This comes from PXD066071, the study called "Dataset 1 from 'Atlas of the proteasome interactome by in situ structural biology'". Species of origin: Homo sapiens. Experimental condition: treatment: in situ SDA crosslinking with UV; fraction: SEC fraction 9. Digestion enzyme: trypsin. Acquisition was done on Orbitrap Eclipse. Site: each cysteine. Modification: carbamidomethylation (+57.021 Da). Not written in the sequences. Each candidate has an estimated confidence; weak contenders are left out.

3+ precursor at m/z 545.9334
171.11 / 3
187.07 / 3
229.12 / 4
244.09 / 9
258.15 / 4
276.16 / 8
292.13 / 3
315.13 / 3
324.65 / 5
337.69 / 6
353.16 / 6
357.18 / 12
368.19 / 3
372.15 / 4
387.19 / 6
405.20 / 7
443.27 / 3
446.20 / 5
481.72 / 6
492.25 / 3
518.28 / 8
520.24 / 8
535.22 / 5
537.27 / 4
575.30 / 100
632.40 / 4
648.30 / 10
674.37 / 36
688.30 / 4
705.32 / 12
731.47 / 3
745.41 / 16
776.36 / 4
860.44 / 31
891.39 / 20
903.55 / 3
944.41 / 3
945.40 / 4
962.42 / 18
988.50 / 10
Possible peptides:
1. IDQYQGADAVGLEEK, 0.99
Precursor mass error: -0.3 ppm
Explained intensity: 90%
Protein match: Thioredoxin-like protein 1 (TXNL1, O43396)
Location: 88-102
Taxon: Homo sapiens
Measured neutral mass: 1634.778 Da
Stretches of unproven order: I1-D2, E14-K15
Labelled peaks:
mz,ion
171.11,int(AV)
187.07,int(AD)
229.12,b2
244.09,int(DQ)
258.15,y2-H2O
276.16,y2
292.13,int(QY)
315.13,int(GADA)
337.69,y6++
357.18,b3
372.15,int(QGAD)
387.19,y3-H2O
405.20,y3
492.25,a4
518.28,y4
520.24,b4
535.22,int(DQYQ)
575.30,y5
648.30,b5
674.37,y6
688.30,b6-NH3
705.32,b6
745.41,y7
776.36,b7
860.44,y8
891.39,b8
944.41,b9-H2O
945.40,b9-NH3
962.42,b9
988.50,y10